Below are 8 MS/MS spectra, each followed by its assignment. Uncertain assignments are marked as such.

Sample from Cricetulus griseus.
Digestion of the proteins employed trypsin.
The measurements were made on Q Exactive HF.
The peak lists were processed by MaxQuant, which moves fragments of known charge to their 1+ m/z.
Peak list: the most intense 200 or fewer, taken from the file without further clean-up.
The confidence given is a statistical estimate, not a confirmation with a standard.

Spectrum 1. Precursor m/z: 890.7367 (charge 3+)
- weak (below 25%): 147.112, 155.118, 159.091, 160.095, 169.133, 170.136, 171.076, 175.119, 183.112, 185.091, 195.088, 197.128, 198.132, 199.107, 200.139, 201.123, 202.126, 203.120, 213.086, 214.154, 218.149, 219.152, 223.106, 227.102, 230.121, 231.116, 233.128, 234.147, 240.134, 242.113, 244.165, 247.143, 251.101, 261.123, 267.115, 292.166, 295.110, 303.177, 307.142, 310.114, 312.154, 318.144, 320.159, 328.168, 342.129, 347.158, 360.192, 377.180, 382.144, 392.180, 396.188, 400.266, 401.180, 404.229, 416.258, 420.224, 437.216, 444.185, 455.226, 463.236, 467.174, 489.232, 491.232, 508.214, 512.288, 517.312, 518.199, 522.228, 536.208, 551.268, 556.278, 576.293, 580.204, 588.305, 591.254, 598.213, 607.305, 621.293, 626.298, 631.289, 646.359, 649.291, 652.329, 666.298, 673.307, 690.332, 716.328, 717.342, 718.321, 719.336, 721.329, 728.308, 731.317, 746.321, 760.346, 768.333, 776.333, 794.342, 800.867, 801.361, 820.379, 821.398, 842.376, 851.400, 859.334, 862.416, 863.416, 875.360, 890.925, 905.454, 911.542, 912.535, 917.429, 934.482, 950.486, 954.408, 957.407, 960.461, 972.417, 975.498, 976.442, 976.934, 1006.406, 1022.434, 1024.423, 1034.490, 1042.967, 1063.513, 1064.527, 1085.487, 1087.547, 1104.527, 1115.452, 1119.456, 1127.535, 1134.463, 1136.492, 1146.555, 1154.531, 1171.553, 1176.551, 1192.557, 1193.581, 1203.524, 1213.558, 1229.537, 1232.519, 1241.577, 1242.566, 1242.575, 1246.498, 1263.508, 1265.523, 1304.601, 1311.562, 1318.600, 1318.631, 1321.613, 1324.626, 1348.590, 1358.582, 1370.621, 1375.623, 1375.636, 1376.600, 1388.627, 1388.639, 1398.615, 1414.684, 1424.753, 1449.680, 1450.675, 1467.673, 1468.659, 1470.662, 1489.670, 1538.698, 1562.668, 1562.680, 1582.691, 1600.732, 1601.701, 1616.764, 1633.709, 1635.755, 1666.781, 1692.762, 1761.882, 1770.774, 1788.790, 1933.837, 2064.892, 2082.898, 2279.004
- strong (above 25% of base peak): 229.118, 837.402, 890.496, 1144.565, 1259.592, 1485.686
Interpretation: unknown
Measured neutral mass: 2669.188 Da

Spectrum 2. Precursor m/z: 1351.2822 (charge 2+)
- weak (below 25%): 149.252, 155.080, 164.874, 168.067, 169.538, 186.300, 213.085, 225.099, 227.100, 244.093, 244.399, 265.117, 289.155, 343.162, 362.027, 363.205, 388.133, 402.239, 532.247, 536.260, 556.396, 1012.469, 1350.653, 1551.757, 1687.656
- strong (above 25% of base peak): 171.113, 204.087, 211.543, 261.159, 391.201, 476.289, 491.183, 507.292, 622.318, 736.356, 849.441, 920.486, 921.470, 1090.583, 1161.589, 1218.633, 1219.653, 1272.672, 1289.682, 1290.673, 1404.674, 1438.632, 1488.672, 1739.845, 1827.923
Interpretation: not identified
Measured neutral mass: 2700.550 Da

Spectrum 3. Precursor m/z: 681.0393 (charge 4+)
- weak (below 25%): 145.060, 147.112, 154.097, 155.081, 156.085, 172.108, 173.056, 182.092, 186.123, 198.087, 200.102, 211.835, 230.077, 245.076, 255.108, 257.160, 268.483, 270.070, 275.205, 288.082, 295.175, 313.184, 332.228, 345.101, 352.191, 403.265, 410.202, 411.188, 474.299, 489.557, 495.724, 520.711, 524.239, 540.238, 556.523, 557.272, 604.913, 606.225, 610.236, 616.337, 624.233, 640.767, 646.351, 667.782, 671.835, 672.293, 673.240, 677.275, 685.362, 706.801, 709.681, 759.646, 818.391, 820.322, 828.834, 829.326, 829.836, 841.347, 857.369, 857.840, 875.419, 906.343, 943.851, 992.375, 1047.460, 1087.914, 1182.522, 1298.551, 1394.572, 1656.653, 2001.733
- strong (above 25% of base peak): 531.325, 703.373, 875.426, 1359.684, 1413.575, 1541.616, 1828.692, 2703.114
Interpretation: unidentified
Measured neutral mass: 2720.128 Da

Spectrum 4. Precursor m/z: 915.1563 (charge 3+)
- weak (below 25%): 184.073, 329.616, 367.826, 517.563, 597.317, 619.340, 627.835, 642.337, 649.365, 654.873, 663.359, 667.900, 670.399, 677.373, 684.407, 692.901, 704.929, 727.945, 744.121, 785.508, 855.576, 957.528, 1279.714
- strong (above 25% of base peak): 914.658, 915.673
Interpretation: unassigned
Measured neutral mass: 2742.447 Da

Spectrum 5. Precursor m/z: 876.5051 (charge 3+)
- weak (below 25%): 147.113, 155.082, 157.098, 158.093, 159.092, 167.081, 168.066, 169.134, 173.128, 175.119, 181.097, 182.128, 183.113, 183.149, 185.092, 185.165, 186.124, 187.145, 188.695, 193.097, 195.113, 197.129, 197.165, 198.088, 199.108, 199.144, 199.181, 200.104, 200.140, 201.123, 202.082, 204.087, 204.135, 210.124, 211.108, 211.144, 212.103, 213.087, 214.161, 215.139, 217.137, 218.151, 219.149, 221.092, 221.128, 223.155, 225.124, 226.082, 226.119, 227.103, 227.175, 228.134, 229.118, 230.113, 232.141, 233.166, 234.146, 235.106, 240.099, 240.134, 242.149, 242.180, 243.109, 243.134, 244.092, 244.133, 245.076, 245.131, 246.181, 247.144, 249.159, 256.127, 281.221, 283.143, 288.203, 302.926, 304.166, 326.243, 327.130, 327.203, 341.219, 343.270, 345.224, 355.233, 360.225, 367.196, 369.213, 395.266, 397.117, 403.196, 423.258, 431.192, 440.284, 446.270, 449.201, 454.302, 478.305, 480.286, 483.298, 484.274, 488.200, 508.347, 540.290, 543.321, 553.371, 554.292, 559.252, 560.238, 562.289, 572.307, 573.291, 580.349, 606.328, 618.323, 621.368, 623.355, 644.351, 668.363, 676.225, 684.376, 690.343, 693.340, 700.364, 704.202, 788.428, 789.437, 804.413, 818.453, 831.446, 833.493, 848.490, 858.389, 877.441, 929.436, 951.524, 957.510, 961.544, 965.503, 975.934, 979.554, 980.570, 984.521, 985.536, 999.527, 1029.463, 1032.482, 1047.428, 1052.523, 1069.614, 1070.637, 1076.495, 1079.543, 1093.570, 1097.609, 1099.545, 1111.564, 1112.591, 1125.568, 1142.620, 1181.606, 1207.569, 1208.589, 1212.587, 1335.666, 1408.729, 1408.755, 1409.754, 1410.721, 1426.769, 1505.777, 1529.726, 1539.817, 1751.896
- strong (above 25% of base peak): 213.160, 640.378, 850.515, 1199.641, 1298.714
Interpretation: no confident match
Measured neutral mass: 2626.493 Da

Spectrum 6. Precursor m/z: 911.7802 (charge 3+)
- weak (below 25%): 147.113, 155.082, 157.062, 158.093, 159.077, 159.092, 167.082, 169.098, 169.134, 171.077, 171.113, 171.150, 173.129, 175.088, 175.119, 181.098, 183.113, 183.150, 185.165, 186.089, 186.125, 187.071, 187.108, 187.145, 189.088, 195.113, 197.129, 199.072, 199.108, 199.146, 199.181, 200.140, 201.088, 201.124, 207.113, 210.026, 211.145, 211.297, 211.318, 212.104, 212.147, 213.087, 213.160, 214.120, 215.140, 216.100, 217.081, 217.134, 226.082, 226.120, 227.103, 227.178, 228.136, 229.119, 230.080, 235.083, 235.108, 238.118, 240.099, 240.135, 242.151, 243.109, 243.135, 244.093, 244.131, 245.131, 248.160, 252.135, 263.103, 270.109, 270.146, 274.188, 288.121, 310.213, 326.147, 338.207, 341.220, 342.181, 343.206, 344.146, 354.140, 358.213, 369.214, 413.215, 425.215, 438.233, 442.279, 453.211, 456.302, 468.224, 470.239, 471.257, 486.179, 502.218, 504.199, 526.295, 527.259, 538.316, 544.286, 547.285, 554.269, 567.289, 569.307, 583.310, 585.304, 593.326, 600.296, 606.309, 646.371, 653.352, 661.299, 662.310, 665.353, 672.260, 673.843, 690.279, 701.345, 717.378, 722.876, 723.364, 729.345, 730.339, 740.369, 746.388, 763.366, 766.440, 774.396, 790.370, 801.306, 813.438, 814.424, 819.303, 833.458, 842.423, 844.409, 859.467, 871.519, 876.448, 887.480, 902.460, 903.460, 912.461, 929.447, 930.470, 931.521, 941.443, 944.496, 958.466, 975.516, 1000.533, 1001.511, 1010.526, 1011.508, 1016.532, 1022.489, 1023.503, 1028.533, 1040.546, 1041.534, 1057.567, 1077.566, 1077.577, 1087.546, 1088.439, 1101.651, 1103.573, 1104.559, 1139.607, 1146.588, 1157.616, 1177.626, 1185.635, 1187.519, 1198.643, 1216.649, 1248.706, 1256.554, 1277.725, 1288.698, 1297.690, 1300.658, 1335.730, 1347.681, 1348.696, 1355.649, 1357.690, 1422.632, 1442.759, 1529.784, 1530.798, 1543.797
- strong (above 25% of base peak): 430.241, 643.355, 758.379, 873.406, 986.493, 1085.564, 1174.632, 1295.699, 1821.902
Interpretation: no reliable match
Measured neutral mass: 2732.319 Da

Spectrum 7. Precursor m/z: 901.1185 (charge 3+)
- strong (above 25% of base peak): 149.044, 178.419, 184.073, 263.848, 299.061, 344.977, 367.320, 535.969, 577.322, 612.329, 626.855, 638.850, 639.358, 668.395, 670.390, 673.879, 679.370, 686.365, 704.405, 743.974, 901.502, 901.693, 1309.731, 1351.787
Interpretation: none found
Measured neutral mass: 2700.334 Da

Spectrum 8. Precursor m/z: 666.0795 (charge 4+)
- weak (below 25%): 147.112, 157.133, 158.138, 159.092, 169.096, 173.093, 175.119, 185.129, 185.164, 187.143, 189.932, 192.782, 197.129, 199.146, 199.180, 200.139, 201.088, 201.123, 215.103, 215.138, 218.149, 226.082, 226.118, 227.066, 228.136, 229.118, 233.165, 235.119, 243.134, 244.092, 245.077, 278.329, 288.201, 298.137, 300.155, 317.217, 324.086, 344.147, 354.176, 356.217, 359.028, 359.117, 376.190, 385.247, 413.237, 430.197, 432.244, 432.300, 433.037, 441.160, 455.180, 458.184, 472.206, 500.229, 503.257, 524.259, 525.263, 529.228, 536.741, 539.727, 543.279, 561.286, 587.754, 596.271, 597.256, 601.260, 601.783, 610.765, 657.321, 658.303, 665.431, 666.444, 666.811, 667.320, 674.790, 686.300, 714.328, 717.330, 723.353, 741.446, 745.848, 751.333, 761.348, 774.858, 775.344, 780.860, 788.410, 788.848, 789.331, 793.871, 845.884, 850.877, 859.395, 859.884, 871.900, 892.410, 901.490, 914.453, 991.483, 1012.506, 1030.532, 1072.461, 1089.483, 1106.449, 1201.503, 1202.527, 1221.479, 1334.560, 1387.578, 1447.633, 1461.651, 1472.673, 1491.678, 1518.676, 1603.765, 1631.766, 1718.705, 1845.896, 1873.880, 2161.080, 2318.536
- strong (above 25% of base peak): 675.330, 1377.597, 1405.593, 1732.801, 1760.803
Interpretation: none found
Measured neutral mass: 2660.289 Da